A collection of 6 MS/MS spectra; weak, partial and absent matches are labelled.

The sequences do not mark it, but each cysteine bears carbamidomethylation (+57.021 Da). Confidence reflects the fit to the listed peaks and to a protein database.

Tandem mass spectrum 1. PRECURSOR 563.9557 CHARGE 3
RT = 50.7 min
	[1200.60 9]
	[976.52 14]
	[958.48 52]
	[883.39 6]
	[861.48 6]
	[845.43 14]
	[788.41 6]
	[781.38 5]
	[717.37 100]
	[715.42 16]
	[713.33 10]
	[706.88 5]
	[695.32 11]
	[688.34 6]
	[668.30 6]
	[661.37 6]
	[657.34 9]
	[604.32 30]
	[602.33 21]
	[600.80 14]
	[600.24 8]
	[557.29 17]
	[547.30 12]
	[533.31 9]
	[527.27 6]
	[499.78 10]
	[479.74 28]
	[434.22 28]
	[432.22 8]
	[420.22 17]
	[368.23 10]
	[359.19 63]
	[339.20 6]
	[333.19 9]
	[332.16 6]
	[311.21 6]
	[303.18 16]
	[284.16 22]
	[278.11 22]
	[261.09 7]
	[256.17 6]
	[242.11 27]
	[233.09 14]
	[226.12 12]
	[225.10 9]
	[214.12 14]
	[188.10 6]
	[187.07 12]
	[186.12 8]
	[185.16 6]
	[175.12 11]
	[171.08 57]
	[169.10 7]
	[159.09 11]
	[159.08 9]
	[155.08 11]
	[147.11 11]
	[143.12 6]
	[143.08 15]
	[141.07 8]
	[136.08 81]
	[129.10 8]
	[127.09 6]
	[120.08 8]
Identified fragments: 147.11 y1 +K, 333.19 y2 +W, 420.22 y3 +S, 533.31 y4 +I, 661.37 y5 +Q, 861.48 y7 +SI, 976.52 y8 +D, 557.29 y9^2 +H, 1200.60 y10 +S, 600.80 y10^2, 657.34 y11^2 +I, 706.88 y12^2 +V, 278.11 b2 +YN, 129.10 y1-H2O, 261.09 b2-NH3, 845.43 p^2, 136.08 imm(Y), 159.09 imm(W)
Putative peptide: YNVISHDSIQISWK, probability 99%

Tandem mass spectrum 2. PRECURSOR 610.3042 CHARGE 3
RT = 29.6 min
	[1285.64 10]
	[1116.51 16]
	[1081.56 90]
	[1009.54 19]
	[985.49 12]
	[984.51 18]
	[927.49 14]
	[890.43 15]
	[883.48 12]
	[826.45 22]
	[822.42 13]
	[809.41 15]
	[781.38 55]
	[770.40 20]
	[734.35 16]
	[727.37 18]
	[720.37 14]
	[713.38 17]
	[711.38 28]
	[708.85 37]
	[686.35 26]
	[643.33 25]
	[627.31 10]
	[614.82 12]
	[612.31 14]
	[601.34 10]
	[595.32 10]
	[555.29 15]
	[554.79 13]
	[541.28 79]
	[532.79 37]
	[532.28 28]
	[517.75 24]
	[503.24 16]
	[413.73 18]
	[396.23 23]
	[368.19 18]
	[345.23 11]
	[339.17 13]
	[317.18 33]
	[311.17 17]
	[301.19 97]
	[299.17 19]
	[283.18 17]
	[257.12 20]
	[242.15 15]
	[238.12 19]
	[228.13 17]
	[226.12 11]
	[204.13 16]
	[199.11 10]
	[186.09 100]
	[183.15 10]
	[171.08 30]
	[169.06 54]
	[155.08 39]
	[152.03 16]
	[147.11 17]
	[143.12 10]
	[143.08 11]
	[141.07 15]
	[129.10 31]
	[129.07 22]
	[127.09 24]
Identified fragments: 147.11 y1 +K, 204.13 y2 +G, 317.18 y3 +P(ox), 503.24 y5 +GE, 927.49 y10, 984.51 y11 +G, 1081.56 y12 +P, 541.28 y12^2, 614.82 y13^2 +F, 1285.64 y14 +G, 643.33 y14^2, 708.85 y15^2 +M, 186.09 b2 +GQ, 257.12 b3 +A, 129.10 y1-H2O, 299.17 y3-H2O, 627.31 y7-H2O, 532.28 y12-H2O^2, 169.06 b2-NH3, 555.29 b12-H2O^2, 228.13 int(AGV), 283.18 int(GPK), 532.79 y12-H2O^2+i
Putative peptide: GQAGVMGFPGPKGAAGEP(ox)GK, probability 70%; or GQAGVMGFPGP(ox)KGAAGEPGK, probability 30%
Too few site-determining ions to place the modification firmly.

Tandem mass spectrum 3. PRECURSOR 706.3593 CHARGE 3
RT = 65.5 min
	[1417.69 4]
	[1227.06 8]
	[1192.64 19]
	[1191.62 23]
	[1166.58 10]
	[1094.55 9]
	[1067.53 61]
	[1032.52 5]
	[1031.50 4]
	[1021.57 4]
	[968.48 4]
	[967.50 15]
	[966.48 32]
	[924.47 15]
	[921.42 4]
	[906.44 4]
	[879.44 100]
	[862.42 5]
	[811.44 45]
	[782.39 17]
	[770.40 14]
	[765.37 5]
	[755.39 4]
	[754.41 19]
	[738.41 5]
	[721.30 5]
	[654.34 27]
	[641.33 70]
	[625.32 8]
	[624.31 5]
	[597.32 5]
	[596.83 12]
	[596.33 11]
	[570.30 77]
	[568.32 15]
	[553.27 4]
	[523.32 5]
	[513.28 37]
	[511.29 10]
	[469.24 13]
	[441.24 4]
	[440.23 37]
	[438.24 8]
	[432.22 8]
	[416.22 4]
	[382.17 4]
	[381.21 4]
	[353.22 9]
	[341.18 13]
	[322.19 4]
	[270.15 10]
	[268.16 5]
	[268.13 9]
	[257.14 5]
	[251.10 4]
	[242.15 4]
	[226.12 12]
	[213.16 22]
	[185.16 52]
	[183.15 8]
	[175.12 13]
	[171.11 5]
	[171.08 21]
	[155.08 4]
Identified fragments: 175.12 y1 +R, 322.19 y2 +F, 654.34 y5 +GFQ, 782.39 y6 +Q, 879.44 y7 +P, 440.23 y7^2, 966.48 y8 +S, 1067.53 y9 +T, 213.16 b2 +VI, 765.37 y6-NH3, 862.42 y7-NH3, 770.40 b9-H2O, 185.16 a2, 171.11 int(VA), 226.12 int(PQ), 251.10 int(SY)
Putative peptide: VISSGSVASYVTSPQGFQFR, probability 99%

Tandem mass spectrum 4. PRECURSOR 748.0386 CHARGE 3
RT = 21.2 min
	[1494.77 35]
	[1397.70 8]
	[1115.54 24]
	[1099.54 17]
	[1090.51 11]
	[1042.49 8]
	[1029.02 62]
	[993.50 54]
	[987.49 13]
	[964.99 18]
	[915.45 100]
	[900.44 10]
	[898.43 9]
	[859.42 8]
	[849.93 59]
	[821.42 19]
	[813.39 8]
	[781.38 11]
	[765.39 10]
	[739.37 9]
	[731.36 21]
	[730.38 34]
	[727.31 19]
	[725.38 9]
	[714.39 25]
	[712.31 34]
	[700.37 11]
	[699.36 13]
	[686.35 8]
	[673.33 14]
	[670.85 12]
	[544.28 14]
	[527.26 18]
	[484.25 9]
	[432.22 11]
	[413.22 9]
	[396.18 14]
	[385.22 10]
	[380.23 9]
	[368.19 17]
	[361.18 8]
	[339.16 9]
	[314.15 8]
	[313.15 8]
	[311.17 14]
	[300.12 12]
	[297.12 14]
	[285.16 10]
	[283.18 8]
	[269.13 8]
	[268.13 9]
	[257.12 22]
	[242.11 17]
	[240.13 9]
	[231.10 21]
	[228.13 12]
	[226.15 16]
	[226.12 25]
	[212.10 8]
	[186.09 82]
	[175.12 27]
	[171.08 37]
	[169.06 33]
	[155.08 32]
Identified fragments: 175.12 y1 +R, 361.18 y3 +GE, 432.22 y4 +A, 730.38 y7 +P(ox)GK, 987.49 y10 +AGE, 1115.54 y12 +GA, 670.85 y14^2 +PK, 1397.70 y15 +G, 699.36 y15^2, 1494.77 y16 +P, 821.42 y17^2 +F, 849.93 y18^2 +G, 915.45 y19^2 +M, 964.99 y20^2 +V, 993.50 y21^2 +G, 1029.02 y22^2 +A, 686.35 y22^3, 186.09 b2 +GQ, 257.12 b3 +A, 314.15 b4 +G, 413.22 b5 +V, 813.39 b18^2, 898.43 y9-H2O, 739.37 y16-NH3^2, 169.06 b2-NH3, 297.12 b4-NH3, 385.22 a5, 155.08 int(PG), 171.08 int(P(ox)G), 226.15 int(PK), 228.13 int(AGV), 283.18 int(GPK), 300.12 int(GEP(ox)), 380.23 int(PGPK)
Putative peptide: GQAGVMGFPGPKGAAGEP(ox)GKAGER, probability 99%

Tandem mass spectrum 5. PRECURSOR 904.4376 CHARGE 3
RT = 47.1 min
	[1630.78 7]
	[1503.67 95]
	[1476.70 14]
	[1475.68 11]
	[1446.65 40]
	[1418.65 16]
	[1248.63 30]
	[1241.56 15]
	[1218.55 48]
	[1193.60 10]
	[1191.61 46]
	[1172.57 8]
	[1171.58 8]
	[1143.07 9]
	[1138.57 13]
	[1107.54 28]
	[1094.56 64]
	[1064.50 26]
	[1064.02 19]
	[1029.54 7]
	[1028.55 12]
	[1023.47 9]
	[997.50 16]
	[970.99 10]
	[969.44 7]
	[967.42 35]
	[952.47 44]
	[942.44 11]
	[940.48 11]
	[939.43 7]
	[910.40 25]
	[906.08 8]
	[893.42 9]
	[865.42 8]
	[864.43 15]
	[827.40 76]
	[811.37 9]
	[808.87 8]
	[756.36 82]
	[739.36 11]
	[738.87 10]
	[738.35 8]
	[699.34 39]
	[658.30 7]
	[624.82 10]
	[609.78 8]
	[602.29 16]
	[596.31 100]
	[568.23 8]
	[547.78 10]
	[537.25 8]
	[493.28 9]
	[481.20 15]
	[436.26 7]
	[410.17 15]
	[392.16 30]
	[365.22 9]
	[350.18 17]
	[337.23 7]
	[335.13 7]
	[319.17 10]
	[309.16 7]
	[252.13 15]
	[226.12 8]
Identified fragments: 319.17 y3 +SGR, 602.29 y6 +PGE, 699.34 y7 +P, 350.18 y7^2, 756.36 y8 +G, 827.40 y9 +A, 940.48 y10 +L, 997.50 y11 +G, 1094.56 y12 +P, 547.78 y12^2, 1191.61 y13 +P, 596.31 y13^2, 1248.63 y14 +G, 624.82 y14^2, 738.87 y16^2 +PM, 864.43 y19^2 +PPG, 970.99 y21^2 +RG, 1064.02 y23^2 +GE, 1107.54 y24^2 +S, 1171.58 y26^2 +GA, 738.35 y8-H2O, 410.17 b5-NH3, 481.20 b6-NH3, 568.23 b7-NH3, 910.40 b10-NH3, 967.42 b11-NH3, 1218.55 b14-NH3, 609.78 b14-NH3^2, 658.30 b15-NH3^2, 1446.65 b16-NH3, 1503.67 b17-NH3, 226.12 int(AGP), 252.13 int(GPP), 309.16 int(GPPG), 365.22 int(PPGL), 436.26 int(PPGLA), 537.25 int(PPGPMG), 739.36 y16^2+i
Putative peptide: QGPSGASGERGPPGPMGPPGLAGPPGESGR, probability 99%

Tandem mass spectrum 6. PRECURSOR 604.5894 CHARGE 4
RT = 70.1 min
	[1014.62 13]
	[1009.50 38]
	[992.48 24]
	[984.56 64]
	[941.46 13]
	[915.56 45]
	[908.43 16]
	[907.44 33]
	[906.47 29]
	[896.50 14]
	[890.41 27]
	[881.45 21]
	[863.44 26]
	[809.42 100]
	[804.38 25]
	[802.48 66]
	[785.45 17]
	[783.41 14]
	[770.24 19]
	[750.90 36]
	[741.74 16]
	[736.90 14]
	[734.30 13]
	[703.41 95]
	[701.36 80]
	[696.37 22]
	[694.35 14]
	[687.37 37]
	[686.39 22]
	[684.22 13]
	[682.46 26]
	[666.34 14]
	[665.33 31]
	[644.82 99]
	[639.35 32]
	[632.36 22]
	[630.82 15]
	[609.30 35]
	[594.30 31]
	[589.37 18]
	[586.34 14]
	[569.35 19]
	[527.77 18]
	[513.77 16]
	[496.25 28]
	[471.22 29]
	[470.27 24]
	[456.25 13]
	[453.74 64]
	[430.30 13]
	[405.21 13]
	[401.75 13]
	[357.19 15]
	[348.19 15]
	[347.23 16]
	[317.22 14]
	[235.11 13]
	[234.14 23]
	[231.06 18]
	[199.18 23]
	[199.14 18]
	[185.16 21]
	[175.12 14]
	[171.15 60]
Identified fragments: 234.14 y2 +SK, 347.23 y3 +I, 589.37 y5 +NK, 703.41 y6 +N, 802.48 y7 +V, 401.75 y7^2, 915.56 y8 +L, 1014.62 y9 +V, 231.06 b2 +DD, 804.38 b7, 471.22 b8^2 +H, 527.77 b9^2 +L, 609.30 b10^2 +Y, 644.82 b11^2 +A, 701.36 b12^2 +L, 750.90 b13^2 +V, 686.39 y6-NH3, 785.45 y7-NH3, 348.19 int(LYA), 357.19 int(NNK), 456.25 int(VNNK), 470.27 int(NNKI)
Putative peptide: DDFKGLQHLYALVLVNNKISK, probability 99%

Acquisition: Taxon: Homo sapiens. enzyme=trypsin. Source instrument: Q Exactive.